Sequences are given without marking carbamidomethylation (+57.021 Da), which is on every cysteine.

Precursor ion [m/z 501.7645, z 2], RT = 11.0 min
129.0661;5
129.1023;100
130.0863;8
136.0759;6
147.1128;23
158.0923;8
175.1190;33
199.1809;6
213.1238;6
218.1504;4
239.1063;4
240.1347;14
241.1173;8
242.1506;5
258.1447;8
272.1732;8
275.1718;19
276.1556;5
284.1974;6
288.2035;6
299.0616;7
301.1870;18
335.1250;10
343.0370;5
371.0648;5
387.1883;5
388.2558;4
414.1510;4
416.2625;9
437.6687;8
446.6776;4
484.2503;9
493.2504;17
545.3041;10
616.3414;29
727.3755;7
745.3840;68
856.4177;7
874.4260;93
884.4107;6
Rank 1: KEEAEQLR
Confidence: secure, 99%
Modifications: none
Monoisotopic mass: 1001.5142 Da
Mass error: +0.3 ppm
Matched intensity: 53%
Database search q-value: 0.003
Organism: Homo sapiens
Order not fixed by the main ion series: none
Fragment matches:
175.1190 → y1
288.2035 → y2
416.2625 → y3
545.3041 → y4
616.3414 → y5
745.3840 → y6
874.4260 → y7
258.1447 → b2
387.1883 → b3
158.0923 → y1-NH3
727.3755 → y6-H2O
856.4177 → y7-H2O
240.1347 → b2-H2O
241.1173 → b2-NH3
493.2504 → prec-NH3²⁺
242.1506 → int QL

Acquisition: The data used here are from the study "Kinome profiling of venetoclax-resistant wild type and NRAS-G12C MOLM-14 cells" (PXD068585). The material is from Homo sapiens. Recorded for this sample: strain: MOLM-14; material: cells; genotype: NRAS G12C; extract: multiplexed kinase inhibitor bead enrichment. Digest: trypsin. Instrument: Q Exactive HF (fragmentation by HCD).